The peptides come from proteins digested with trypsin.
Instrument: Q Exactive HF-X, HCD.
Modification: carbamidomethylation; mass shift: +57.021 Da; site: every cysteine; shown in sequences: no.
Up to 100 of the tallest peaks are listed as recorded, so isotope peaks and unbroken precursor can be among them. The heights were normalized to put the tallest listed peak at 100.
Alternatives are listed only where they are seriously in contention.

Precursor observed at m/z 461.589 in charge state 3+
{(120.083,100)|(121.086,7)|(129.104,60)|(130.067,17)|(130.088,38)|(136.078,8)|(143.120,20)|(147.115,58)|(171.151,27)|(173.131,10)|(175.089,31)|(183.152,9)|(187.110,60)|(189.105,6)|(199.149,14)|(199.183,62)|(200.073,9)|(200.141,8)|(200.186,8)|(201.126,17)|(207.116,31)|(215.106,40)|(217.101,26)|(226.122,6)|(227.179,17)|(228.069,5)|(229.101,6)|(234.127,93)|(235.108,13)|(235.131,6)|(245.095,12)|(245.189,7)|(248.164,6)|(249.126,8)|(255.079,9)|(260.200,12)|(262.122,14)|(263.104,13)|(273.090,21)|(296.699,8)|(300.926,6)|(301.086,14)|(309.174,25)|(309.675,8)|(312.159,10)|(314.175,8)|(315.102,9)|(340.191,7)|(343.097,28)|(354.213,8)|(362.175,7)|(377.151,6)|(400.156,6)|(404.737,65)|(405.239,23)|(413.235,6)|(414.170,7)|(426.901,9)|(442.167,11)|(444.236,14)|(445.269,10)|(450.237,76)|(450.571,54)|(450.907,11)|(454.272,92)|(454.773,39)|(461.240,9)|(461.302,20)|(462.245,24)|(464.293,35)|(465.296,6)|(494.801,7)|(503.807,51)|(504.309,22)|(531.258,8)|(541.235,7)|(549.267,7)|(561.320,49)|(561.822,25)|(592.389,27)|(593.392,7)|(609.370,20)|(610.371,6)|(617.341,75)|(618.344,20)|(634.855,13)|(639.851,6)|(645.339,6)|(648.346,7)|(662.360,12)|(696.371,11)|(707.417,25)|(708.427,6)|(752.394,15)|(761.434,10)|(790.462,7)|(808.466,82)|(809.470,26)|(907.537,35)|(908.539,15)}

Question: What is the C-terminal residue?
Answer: The residue is lysine (K).

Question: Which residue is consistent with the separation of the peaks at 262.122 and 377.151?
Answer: The spacing of 115.029 matches aspartate (D), whose residue mass is 115.027.

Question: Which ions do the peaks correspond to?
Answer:
imm. F: 120.08
imm. F iso1: 121.09
y1-H2O: 129.10
y1-NH3: 130.09
y1: 147.12
VV-CO internal: 171.15
VT-CO internal: 173.13
DV-CO internal: 187.11
VV internal: 199.15
VT internal: 201.13
DV internal: 215.11
a2: 234.13
a2 iso1: 235.13
b2-NH3: 245.10
y2: 260.20
b2: 262.12
FD internal: 263.10
y5²⁺: 296.70
DVV internal: 314.18
y6²⁺: 354.21
FDV internal: 362.18
b3: 377.15
y7²⁺: 404.74
y7²⁺ iso1: 405.24
y8-H2O²⁺: 445.27
y8²⁺: 454.27
y8²⁺ iso1: 454.77
y4: 464.29
y4 iso1: 465.30
y9-H2O²⁺: 494.80
y9²⁺: 503.81
y9²⁺ iso1: 504.31
y10²⁺: 561.32
y10²⁺ iso1: 561.82
y5: 592.39
y5 iso1: 593.39
y11²⁺: 634.86
y6: 707.42
y7-H2O: 790.46
y7: 808.47
y7 iso1: 809.47
y8: 907.54
y8 iso1: 908.54

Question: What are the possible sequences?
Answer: {"NFDVVTDKGFIK": "confident, 99%"}

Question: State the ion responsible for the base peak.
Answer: m/z 120.083 is assigned as imm. F, that is, the immonium ion of phenylalanine.

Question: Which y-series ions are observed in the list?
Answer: y1, y2, y4, y5, y6, y7, y8, y9, y10 and y11.